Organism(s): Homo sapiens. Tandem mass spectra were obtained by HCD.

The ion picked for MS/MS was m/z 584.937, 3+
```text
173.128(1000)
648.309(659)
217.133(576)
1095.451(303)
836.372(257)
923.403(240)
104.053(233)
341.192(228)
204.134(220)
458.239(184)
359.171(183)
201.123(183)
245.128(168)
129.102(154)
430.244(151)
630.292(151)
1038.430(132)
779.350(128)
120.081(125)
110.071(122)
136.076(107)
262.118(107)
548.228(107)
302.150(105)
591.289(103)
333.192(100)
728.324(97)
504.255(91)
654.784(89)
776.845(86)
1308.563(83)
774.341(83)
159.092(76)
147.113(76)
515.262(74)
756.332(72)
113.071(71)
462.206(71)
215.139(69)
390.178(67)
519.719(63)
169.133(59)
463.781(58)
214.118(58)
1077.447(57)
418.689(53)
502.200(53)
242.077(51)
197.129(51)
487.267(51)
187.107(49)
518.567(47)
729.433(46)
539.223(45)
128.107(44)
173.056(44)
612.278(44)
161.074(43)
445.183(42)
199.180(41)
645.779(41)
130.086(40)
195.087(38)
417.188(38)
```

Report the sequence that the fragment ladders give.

At charge 3+, a precursor m/z of 584.937 gives a neutral mass of 1751.789 Da.

y fragments, read from the C-terminus, starting with one water and one proton (19.018):
y1 147.113: +128.095 = K
y2 204.134: +57.021 = G
y3 341.192: +137.058 = H
y4 504.255: +163.063 = Y
y5 591.289: +87.034 = S
y6 648.309: +57.020 = G
y7 779.350: +131.041 = M
y8 836.372: +57.022 = G
y9 923.403: +87.031 = S
y10 1038.430: +115.027 = maybe D
y11 1095.451: +57.021 = G
y 1308.563: +213.112 = a gap, perhaps G + R, or N + V
Final y -> MH+: 444.23 = unidentified residues

Putting the steps together: [444.23 Da][213.112 Da]G[115.027 Da]SGMGSYHGK. This is not a full sequence.

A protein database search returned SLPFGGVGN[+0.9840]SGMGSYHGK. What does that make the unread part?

444.23: SLPF, 444.237 by calculation
213.112: GGV, 213.111 by calculation
115.027: N[+0.9840], 115.027 by calculation
The whole peptide comes to 1751.794 Da, against 1751.789 measured.

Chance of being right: 99%
Marked peaks: 104.053 = Imm-M; 110.071 = Imm-H; 120.081 = Imm-F; 129.102 = y1-18; 130.086 = y1-17; 136.076 = Imm-Y; 147.113 = y1; 173.056 = internal-GN[+0.9840]; 173.128 = a2; 187.107 = y2-17; 195.087 = internal-HG; 201.123 = b2; 204.134 = y2; 214.118 = internal-GGV; 217.133 = internal-PF-28; 245.128 = internal-PF; 262.118 = internal-FGG; 302.150 = internal-PFG; 341.192 = y3; 359.171 = internal-PFGG; 390.178 = y7(2+); 418.689 = y8(2+); 445.183 = internal-GSYH; 458.239 = internal-PFGGV; 462.206 = y9(2+); 504.255 = y4; 515.262 = internal-PFGGVG; 519.719 = y10(2+); 539.223 = y11-18(2+); 548.228 = y11(2+); 591.289 = y5; 645.779 = y14-18(2+); 648.309 = y6; 654.784 = y14(2+); 728.324 = y15(2+); 776.845 = y16(2+); 779.350 = y7; 836.372 = y8; 923.403 = y9; 1038.430 = y10; 1077.447 = y11-18; 1095.451 = y11; 1308.563 = y14